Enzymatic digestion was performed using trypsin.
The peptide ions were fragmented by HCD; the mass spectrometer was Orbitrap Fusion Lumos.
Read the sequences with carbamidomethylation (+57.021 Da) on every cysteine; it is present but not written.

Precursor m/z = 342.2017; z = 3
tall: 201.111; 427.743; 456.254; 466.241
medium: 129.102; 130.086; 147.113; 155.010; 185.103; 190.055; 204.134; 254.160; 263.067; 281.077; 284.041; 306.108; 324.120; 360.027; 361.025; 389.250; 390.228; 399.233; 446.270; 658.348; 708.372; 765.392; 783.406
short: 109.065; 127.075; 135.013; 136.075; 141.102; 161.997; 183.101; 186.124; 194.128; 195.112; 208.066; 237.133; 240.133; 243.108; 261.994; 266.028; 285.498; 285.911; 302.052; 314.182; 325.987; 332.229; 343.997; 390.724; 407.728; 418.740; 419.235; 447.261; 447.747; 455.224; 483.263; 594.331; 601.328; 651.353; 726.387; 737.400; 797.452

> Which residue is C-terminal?
K, lysine.

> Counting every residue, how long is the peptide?
The peptide is 8 residues long.

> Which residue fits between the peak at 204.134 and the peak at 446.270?
It works out to 242.136, which fits lysine (K) with a diglycine remnant of ubiquitin (residue mass 242.138).

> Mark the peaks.
456.254 y7++, 466.241 internal PRPD, 129.102 y1-H2O+, 658.348 y5+, 446.270 y3+, 204.134 y2+, 147.113 y1+, 130.086 y1-NH3+, 708.372 internal PRPDK[+114.0429], 765.392 internal PRPDK[+114.0429]G, 407.728 y6++, 186.124 y2-H2O+, 455.224 internal PDK[+114.0429]

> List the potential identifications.
LPRPDK[+114.0429]GK
ID confidence: high

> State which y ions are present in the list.
y1, y2, y3, y5, y6 and y7.

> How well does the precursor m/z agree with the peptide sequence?
Since the calculated m/z is 342.2015, the error works out to +0.7 ppm.